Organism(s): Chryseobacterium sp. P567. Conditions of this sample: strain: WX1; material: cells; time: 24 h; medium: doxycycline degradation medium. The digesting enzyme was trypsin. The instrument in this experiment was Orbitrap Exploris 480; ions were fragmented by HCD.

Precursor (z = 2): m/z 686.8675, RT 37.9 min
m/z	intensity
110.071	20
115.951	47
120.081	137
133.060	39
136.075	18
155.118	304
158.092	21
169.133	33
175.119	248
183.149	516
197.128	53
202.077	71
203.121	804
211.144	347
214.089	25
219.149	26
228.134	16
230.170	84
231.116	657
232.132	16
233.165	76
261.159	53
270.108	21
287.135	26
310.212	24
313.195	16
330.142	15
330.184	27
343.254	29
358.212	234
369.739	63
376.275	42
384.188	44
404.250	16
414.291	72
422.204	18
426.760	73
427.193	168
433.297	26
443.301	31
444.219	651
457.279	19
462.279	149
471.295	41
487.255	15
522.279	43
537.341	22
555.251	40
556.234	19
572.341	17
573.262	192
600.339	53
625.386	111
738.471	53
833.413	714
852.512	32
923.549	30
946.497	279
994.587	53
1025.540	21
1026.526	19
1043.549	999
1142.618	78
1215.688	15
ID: VMVPLFIEPGDR
Certainty: very strong
Also possible: none found
PTMs: none | Cleavages seen: 7 of 11 | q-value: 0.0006 | Protein: Elongation factor P (efp, A0A1Z3W3X7) | Location: 161-172 | Precursor neutral mass: 1371.720 Da
Assigned peaks:
y9: 1043.549
a2: 203.121
y7: 833.413
b2: 231.116
y4: 444.219
int. PL-CO: 183.149
int. PL: 211.144
y8: 946.497
y1: 175.119
int. PLF: 358.212
y5: 573.262
y4-NH3: 427.193
imm F: 120.081
y10: 1142.618
int. LF-CO: 233.165
int. LF: 261.159
int. PLFIE: 600.339
int. VP: 197.128
y9 2+: 522.279
int. PLFI: 471.295
y5-H2O: 555.251
int. VP-CO: 169.133
b3: 330.184
int. VPL: 310.212
int. PGD: 270.108
y1-NH3: 158.092
y9-H2O: 1025.540
int. VPLF: 457.279
y9-NH3: 1026.526
y5-NH3: 556.234
y3-NH3: 330.142
int. FIEP: 487.255